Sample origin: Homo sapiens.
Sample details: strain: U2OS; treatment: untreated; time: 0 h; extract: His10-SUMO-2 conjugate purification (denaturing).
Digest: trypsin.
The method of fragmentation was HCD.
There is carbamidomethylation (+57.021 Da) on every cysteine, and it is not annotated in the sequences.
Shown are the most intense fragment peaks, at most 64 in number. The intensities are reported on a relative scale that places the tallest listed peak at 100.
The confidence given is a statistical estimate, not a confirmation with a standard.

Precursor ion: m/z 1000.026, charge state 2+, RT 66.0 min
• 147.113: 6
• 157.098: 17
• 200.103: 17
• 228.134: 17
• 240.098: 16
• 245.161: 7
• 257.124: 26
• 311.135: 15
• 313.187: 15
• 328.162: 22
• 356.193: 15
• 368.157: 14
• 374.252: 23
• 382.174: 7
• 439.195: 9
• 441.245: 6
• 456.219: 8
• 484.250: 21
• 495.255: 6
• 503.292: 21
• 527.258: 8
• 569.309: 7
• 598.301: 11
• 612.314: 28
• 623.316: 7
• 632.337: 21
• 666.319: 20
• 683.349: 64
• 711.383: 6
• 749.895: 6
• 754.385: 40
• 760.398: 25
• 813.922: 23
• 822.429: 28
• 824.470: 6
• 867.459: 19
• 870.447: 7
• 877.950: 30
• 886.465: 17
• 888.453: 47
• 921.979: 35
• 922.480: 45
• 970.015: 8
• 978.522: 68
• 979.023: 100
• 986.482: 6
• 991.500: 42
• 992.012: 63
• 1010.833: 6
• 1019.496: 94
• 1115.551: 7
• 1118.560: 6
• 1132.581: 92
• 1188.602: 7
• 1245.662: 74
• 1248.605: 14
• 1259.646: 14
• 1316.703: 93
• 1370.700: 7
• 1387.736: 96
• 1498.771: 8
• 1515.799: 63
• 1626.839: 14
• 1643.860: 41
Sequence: [Carbamyl]-LAQQQAALLMQQEERAK [99%]
Elemental formula: C83H143N27O28S | Bonds covered: 15 of 16 | Organism: Homo sapiens
Fragment ions:
• 147.113: 6 y1
• 157.098: 17 b1
• 200.103: 17 int(AQ)
• 228.134: 17 b2
• 240.098: 16 unknown
• 245.161: 7 unknown
• 257.124: 26 int(QQ)
• 311.135: 15 unknown
• 313.187: 15 unknown
• 328.162: 22 int(AQQ)
• 356.193: 15 b3
• 368.157: 14 unknown
• 374.252: 23 y3
• 382.174: 7 unknown
• 439.195: 9 unknown
• 441.245: 6 unknown
• 456.219: 8 int(AQQQ)
• 484.250: 21 b4
• 495.255: 6 unknown
• 503.292: 21 y4
• 527.258: 8 unknown
• 569.309: 7 unknown
• 598.301: 11 unknown
• 612.314: 28 b5
• 623.316: 7 unknown
• 632.337: 21 y5
• 666.319: 20 b6-NH3
• 683.349: 64 b6
• 711.383: 6 unknown
• 749.895: 6 y13-NH3^2
• 754.385: 40 b7
• 760.398: 25 y6
• 813.922: 23 y14-NH3^2
• 822.429: 28 y14^2
• 824.470: 6 unknown
• 867.459: 19 b8
• 870.447: 7 y7-H2O
• 877.950: 30 y15-NH3^2
• 886.465: 17 y15^2
• 888.453: 47 y7
• 921.979: 35 y16^2
• 922.480: 45 y16^2+i
• 970.015: 8 unknown
• 978.522: 68 unknown
• 979.023: 100 unknown
• 986.482: 6 unknown
• 991.500: 42 precursor-NH3^2
• 992.012: 63 unknown
• 1010.833: 6 unknown
• 1019.496: 94 y8
• 1115.551: 7 y9-NH3
• 1118.560: 6 unknown
• 1132.581: 92 y9
• 1188.602: 7 unknown
• 1245.662: 74 y10
• 1248.605: 14 unknown
• 1259.646: 14 unknown
• 1316.703: 93 y11
• 1370.700: 7 y12-NH3
• 1387.736: 96 y12
• 1498.771: 8 y13-NH3
• 1515.799: 63 y13
• 1626.839: 14 y14-NH3
• 1643.860: 41 y14